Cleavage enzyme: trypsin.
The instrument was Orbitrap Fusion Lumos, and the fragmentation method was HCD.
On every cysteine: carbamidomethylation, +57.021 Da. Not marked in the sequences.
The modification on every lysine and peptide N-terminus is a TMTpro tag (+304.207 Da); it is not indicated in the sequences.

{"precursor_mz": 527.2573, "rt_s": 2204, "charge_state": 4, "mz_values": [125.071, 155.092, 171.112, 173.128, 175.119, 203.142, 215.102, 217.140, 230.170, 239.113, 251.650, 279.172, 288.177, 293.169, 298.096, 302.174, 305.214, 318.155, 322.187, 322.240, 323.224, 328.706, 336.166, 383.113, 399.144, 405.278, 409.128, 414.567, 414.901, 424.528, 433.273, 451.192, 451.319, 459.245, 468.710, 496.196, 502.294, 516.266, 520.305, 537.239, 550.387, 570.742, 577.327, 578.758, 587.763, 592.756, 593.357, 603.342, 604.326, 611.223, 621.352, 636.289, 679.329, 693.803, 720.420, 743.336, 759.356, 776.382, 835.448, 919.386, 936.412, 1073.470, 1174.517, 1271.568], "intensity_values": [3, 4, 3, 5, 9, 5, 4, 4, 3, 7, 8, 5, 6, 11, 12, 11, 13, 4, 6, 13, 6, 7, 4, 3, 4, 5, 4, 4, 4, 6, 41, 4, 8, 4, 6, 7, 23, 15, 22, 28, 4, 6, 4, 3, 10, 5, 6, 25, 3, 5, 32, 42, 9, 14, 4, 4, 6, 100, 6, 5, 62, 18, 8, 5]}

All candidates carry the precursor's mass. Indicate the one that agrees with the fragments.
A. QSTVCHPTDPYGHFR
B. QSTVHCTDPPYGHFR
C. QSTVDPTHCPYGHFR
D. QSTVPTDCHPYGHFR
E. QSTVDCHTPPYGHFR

Choice C, QSTVDPTHCPYGHFR. Per candidate, the matched b and y ions number 12 for A, 12 for B, 22 for C, 14 for D and 16 for E.

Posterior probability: 99%
Marked peaks:
  175.119 y1
  215.102 VD internal
  239.113 TH internal
  298.096 HC internal
  305.214 whole tag
  318.155 PTH-H2O internal
  322.187 y2
  336.166 PTH internal
  399.144 THC internal
  405.278 a1
  424.528 y10+++
  433.273 b1
  451.192 DPTH internal
  459.245 y3
  468.710 y7++
  496.196 PTHC internal
  502.294 b2-H2O
  516.266 y4
  520.305 b2
  537.239 y8++
  578.758 y9-H2O++
  587.763 y9++
  593.357 a3
  603.342 b3-H2O
  604.326 b3-NH3
  621.352 b3
  636.289 y10++
  679.329 y5
  693.803 y11++
  720.420 b4
  743.336 y12++
  759.356 y6-NH3
  776.382 y6
  835.448 b5
  919.386 y7-NH3
  936.412 y7
  1073.470 y8
  1174.517 y9
  1271.568 y10